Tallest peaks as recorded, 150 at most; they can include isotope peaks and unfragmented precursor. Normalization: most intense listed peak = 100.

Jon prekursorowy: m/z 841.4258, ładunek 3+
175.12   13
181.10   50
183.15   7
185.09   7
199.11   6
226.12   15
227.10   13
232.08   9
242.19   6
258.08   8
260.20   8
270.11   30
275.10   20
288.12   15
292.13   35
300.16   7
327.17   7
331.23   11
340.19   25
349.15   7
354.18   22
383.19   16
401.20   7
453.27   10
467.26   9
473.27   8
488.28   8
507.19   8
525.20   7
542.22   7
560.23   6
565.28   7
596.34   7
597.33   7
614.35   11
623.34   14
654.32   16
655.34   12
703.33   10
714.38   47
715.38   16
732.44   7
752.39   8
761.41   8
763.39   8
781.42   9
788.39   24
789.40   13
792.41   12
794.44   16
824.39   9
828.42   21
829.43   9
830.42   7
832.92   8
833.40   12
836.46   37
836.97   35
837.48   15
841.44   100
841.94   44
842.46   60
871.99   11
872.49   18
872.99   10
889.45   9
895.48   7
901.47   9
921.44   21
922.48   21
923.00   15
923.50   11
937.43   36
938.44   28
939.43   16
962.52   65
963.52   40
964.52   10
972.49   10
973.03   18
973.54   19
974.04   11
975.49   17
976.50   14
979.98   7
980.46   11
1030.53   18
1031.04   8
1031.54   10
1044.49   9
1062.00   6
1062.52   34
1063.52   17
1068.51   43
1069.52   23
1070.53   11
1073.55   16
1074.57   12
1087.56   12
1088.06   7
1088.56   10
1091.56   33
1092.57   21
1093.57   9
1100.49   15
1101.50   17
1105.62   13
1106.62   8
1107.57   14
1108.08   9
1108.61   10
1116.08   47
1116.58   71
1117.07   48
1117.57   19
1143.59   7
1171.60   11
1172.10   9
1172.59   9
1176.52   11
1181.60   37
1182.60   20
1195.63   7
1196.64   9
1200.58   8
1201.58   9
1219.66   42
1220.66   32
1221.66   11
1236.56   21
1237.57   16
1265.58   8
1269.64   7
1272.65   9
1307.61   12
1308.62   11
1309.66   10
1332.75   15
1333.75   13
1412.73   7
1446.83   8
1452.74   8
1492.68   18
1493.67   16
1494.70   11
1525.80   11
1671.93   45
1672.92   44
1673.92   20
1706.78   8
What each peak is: 260.20 is y2 +IK | 331.23 is y3 +A | 623.34 is y5 +YE | 752.39 is y6 +E | 962.52 is y8 +PL | 1091.56 is y9 +E | 1219.66 is y10 +K | 1332.75 is y11 +I | 1671.93 is y14 +PEL | 836.46 is y14^2 | 871.99 is y15^2 +A | 973.03 is y17^2 +TT | 1087.56 is y19^2 +ND | 1116.08 is y20^2 +G | 292.13 is b2 +YQ | 349.15 is b3 +G | 242.19 is y2-H2O | 1073.55 is y9-H2O | 1107.57 is y20-NH3^2 | 1171.60 is y21-NH3^2 | 275.10 is b2-NH3 | 340.19 is internal PEL | 453.27 is internal PELI | 703.33 is internal PLEYEA | 836.97 is y14^2 iso1 | 872.49 is y15^2 iso1 | 872.99 is y15^2 iso2 | 963.52 is y8 iso1 | 964.52 is y8 iso2 | 1088.06 is y19^2 iso1 | 1088.56 is y19^2 iso2 | 1092.57 is y9 iso1 | 1093.57 is y9 iso2 | 1108.08 is y20-NH3^2 iso1 | 1116.58 is y20^2 iso1 | 1117.07 is y20^2 iso2 | 1117.57 is y20^2 iso3 | 1172.10 is y21-NH3^2 iso1 | 1220.66 is y10 iso1 | 1221.66 is y10 iso2 | 1333.75 is y11 iso1 | 1672.92 is y14 iso1 | 1673.92 is y14 iso2
Ranking:
- YQGNDTTAPELIKEPLEYEAIK, 99%
Mass error: -1.3 ppm; Share of listed intensity explained: 37%; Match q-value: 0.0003; Observed mass: 2521.256 Da

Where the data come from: The sample material stems from Segatella baroniae B14. Sample details: strain: B14; material: cells; medium: M2-B. Digestion protease: trypsin. Instrument: Q Exactive HF, HCD.